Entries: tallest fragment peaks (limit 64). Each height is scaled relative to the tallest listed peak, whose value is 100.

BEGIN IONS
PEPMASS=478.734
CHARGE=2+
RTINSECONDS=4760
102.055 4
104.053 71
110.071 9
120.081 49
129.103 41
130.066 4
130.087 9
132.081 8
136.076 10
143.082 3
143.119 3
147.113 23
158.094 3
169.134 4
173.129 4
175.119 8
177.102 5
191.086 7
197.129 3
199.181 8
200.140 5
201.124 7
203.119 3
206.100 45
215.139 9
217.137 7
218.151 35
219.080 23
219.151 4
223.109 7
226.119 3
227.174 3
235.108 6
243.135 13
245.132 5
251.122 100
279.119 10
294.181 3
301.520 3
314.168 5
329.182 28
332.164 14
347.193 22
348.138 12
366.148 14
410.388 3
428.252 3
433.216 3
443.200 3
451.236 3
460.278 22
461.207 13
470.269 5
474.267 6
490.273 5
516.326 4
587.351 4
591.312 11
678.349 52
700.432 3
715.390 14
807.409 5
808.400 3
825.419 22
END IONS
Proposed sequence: MFSMIEAK
Certainty: 0.99
Alternative assignments: -
Theoretical neutral mass: 955.4507 Da | Share of listed intensity explained: 76% | Bonds covered: 7 of 7 | Protein match: 14-3-3 domain-containing protein (DPMN_189858, A0A9D4IB75) | Location: 67-74 | Neutral mass: 955.453 Da
Annotated peaks:
- 102.06: imm E
- 104.05: imm M
- 120.08: imm F
- 129.10: y1-H2O
- 130.09: y1-NH3
- 147.11: y1
- 191.09: internal SM-CO
- 200.14: y2-H2O
- 201.12: y2-NH3
- 215.14: internal IE-CO
- 217.14: internal MI-CO
- 218.15: y2
- 219.08: internal SM
- 235.11: internal FS
- 243.14: internal IE
- 245.13: internal MI
- 251.12: a2
- 279.12: b2
- 329.18: y3-H2O
- 332.16: internal SMI
- 347.19: y3
- 348.14: b3-H2O
- 366.15: b3
- 460.28: y4
- 461.21: internal SMIE
- 591.31: y5
- 678.35: y6
- 807.41: y7-H2O
- 808.40: y7-NH3
- 825.42: y7

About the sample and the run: Sample organism: Dreissena rostriformis bugensis. Conditions of this sample: material: digestive gland. Protein cleavage by trypsin. Data were collected on Q Exactive HF-X.